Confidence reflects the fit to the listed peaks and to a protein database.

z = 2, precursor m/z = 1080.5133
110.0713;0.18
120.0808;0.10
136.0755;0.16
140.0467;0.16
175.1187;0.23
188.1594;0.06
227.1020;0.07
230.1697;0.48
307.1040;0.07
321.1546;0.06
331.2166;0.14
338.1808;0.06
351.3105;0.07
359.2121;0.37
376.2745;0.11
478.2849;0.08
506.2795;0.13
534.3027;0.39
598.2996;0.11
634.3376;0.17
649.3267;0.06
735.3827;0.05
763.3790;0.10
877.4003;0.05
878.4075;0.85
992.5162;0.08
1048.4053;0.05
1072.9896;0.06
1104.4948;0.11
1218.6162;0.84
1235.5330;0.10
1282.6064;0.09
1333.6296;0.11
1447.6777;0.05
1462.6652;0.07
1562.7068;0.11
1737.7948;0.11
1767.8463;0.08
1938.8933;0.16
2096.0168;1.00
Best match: (tmt)-EFQEDPEMLVDLM(ox)YR
P(correct): 0.99
Error: +0.1 ppm | Intensity explained: 68% | Backbone bonds with an ion: 11 of 14 | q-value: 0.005 | Source protein: Dedicator of cytokinesis protein 7 (NEMVEDRAFT_v1g241086, A7RW14) | Residues: 1630-1644 | Protein's organism: Nematostella vectensis | Neutral mass: 2159.012 Da
What each peak is: 878.4075 -> b5 | 1218.6162 -> y10-CH4SO | 230.1697 -> whole tag | 534.3027 -> y4-CH4SO | 359.2121 -> b1 | 175.1187 -> y1 | 634.3376 -> b3 | 136.0755 -> imm. Y | 331.2166 -> a1 | 506.2795 -> b2 | 1104.4948 -> b7 | 1562.7068 -> b11 | 598.2996 -> y4 | 120.0808 -> imm. F | 1235.5330 -> b8 | 763.3790 -> b4 | 1282.6064 -> y10 | 478.2849 -> a2 | 992.5162 -> y8-CH4SO | 227.1020 -> PE internal | 338.1808 -> y2 | 649.3267 -> y5-CH4SO | 321.1546 -> y2-NH3 | 1447.6777 -> b10 | 735.3827 -> a4

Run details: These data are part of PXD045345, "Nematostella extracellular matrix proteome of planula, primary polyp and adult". The sample originates from Nematostella vectensis. The sample: material: decellularized mesoglea (extracellular matrix). For digestion, trypsin was used. Spectrometer: Q Exactive.